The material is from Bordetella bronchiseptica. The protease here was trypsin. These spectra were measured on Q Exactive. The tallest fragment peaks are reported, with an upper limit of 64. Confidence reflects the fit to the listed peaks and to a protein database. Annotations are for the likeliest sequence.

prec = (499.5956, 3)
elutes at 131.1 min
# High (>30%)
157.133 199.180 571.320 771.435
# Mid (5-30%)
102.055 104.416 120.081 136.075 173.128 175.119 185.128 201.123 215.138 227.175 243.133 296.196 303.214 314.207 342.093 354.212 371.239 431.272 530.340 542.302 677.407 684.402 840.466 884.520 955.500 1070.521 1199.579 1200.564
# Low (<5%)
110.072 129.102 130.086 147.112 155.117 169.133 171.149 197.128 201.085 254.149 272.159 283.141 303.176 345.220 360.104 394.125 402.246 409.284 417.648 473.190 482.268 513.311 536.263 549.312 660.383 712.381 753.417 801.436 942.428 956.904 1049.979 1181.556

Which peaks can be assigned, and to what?
147.112 is y1 | 303.214 is y2 | 431.272 is y3 | 530.340 is y4 | 677.407 is y5 | 840.466 is y6 | 955.500 is y7 | 1070.521 is y8 | 185.128 is b2 | 129.102 is y1-H2O | 130.086 is y1-NH3 | 513.311 is y4-NH3 | 660.383 is y5-NH3 | 1181.556 is y9-H2O | 157.133 is a2 | 342.093 is internal-EDD-H2O | 360.104 is internal-EDD | 394.125 is internal-DDY | 473.190 is internal-LEDD | 102.055 is immonium E | 120.081 is immonium F | 136.075 is immonium Y

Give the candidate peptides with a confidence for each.
IALEDDYFVQRK
ID confidence: very strong
Likely also present: LLSLAEPVR, charge 2, m/z 499.31; its peaks: 175.119 is y1 | 227.175 is b2 | 314.207 is b3 | 371.239 is y3 | 571.320 is y5 | 684.402 is y6 | 771.435 is y7 | 884.520 is y8